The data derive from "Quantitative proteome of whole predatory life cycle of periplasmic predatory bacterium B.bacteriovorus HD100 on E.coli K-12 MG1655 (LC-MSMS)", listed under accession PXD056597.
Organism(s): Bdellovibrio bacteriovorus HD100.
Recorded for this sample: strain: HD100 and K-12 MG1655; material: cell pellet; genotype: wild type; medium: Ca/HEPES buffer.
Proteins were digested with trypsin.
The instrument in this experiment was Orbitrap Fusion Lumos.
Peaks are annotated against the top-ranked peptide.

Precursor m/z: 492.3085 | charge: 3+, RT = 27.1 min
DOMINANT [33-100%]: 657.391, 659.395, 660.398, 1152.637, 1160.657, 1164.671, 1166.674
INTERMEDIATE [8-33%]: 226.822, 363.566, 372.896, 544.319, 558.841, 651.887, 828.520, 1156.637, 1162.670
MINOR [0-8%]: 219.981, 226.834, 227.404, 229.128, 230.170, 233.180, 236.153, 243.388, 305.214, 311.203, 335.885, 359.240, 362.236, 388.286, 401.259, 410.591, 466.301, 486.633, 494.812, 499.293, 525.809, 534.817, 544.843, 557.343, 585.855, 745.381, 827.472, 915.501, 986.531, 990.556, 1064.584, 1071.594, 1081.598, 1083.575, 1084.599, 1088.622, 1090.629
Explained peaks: 359.240 is y3 +LAR; 544.319 is y5 +GQ; 557.343 is y7(2+) +HK(tmtpro); 362.236 is b1 +(tmtpro)-G; 499.293 is b2 +H; 466.301 is b3(2+) +K(tmtpro); 494.812 is b4(2+) +G; 558.841 is b5(2+) +Q; 229.128 is y2-NH3; 486.633 is prec-NH3(3+); 305.214 is whole tag
Ranked matches: {"(tmtpro)-GHK(tmtpro)GQLAR": "fairly high"}
PTMs: a TMTpro tag on the N-terminus and a TMTpro tag on K3 | Molecular formula: C52[13C]14H113N17[15N]4O16 | Error: +0.8 ppm | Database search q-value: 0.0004 | Protein match: Large ribosomal subunit protein uL15 (rplO, Q6MJ31) | Protein positions: 35-42 | Stretches of unproven order: L6-R8